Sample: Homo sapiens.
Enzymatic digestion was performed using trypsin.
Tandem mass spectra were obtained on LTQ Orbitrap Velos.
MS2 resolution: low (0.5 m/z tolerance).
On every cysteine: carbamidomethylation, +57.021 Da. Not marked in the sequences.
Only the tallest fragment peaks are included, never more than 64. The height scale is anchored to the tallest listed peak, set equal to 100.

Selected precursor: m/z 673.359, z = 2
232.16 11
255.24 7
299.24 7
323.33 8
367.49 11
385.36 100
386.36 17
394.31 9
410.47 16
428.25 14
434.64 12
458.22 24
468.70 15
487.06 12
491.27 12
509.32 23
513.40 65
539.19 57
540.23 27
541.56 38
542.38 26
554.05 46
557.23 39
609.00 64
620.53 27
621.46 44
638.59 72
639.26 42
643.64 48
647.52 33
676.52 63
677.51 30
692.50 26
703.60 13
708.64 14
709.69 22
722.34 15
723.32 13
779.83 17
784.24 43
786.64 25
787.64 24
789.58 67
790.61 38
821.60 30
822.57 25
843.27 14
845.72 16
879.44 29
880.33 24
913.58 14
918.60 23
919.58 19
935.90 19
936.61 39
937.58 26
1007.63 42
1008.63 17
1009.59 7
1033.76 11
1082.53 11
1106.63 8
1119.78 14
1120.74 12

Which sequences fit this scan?
[Formyl]-TPSNELYKPLR [0.90]

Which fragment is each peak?
385.36	y3
386.36	y3 M+1
428.25	b4
513.40	y4
557.23	b5
609.00	y10++
676.52	y5
677.51	y5 M+1
789.58	y6
790.61	y6 M+1
918.60	y7
1119.78	y9
1120.74	y9 M+1

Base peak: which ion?
The signal at m/z 385.36 corresponds to y3, namely the last 3 residues (PLR), charge 1+.

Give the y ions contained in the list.
y3, y4, y5, y6, y7, y9 and y10.